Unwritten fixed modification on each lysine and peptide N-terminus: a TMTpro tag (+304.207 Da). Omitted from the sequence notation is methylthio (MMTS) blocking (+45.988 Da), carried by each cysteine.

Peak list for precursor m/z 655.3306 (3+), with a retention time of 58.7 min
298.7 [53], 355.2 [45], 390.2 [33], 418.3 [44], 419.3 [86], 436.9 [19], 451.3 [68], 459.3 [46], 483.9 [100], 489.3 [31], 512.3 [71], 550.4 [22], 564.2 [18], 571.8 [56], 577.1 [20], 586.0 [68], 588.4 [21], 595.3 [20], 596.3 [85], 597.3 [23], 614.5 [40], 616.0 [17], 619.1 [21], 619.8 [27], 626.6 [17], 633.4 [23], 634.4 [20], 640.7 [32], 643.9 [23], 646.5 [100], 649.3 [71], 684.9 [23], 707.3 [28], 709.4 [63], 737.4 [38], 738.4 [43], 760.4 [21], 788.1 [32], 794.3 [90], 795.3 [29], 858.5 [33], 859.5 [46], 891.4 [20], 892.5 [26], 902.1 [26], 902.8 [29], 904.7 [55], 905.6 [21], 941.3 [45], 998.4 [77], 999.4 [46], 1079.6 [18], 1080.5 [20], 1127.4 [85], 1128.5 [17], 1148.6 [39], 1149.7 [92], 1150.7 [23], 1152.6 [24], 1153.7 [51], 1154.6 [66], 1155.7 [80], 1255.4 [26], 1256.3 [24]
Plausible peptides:
1. PGHLQEGFGCVVTNR (0.99)
PTMs: only the fixed ones; Molecular formula: C78[13C]7H135N23[15N]2O24S2; Theoretical neutral mass: 1962.9729 Da; Explained intensity: 53%; Cleavages seen: 11 of 14; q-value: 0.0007; Source protein: SERPINE1 mRNA-binding protein 1 (SERBP1, Q8NC51); Neutral mass: 1962.970 Da
Peak identities: 483.9 is b6 2+, 794.3 is y7, 419.3 is b5 2+, 596.3 is b3, 1127.4 is y10, 998.4 is y9, 512.3 is b7 2+, 649.3 is precursor-H2O 3+, 586.0 is b8 2+, 709.4 is b4, 298.7 is b3 2+, 459.3 is b2, 999.4 is y9 13C, 941.3 is y8, 355.2 is b4 2+, 738.4 is b11 2+, 614.5 is b9 2+, 737.4 is y6, 390.2 is y3, 788.1 is b12 2+, 489.3 is y4, 795.3 is y7 13C, 1255.4 is y11, 1256.3 is y11 13C, 597.3 is b3 13C, 684.9 is y12 2+, 588.4 is y5, 564.2 is y10 2+, 1128.5 is y10 13C

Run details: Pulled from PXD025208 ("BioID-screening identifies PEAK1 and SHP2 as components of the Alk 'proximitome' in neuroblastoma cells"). Derived from Homo sapiens. The sample: strain: neuroblastoma cell line expressing inducible ALK-BirA*; material: cells; extract: streptavidin pull-down of biotinylated proteins. Proteolysis: trypsin. Data were collected with CID fragmentation on Orbitrap Fusion Lumos. Low-resolution MS/MS; allow 0.5 m/z on fragment masses.